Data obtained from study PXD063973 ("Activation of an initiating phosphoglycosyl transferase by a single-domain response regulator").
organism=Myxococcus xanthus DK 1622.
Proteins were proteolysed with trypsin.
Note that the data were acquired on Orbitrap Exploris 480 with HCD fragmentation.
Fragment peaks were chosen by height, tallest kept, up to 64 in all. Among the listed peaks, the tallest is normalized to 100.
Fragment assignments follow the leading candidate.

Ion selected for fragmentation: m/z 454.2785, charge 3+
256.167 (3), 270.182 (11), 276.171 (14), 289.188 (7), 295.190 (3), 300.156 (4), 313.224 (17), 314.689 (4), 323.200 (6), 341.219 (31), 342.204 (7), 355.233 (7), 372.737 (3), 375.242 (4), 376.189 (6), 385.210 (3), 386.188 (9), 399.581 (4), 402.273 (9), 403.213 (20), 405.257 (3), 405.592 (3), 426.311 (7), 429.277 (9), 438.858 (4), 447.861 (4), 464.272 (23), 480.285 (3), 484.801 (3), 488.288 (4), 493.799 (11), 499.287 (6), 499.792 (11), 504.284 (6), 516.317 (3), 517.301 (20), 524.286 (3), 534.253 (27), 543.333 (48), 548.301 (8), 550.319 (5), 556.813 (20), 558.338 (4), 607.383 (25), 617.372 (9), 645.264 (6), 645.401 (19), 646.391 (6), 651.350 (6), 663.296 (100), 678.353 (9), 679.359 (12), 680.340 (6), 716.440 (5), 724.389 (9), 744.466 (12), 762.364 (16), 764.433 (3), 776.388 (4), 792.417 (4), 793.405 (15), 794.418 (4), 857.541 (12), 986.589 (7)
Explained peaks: y3 +AAK = 289.188, y4 +I = 402.273, y5 +D = 517.301, y6 +K = 645.401, y6++ = 323.200, y7 +V = 744.466, y7++ = 372.737, y8 +I = 857.541, y8++ = 429.277, y9 +E = 986.589, y9++ = 493.799, y10++ +V = 543.333, y11++ +K = 607.383, y11+++ = 405.257, b2 +FK = 276.171, b3 +V = 375.242, b4 +E = 504.284, b5 +I = 617.372, b6 +V = 716.440, b8++ +KD = 480.285, y5-H2O = 499.287, y6-NH3++ = 314.689, y9-H2O++ = 484.801, internal IAA = 256.167, internal DIA = 300.156, internal VEI = 342.204, y11+++ M+1 = 405.592
Top candidate: FKVEIVKDIAAK (confidence 99%)
Calculated mass: 1359.8126 Da
Precursor mass error: +0.8 ppm
Matched intensity: 38%
Bonds covered: 9 of 11
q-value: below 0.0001
Species: Myxococcus xanthus
Observed mass: 1359.814 Da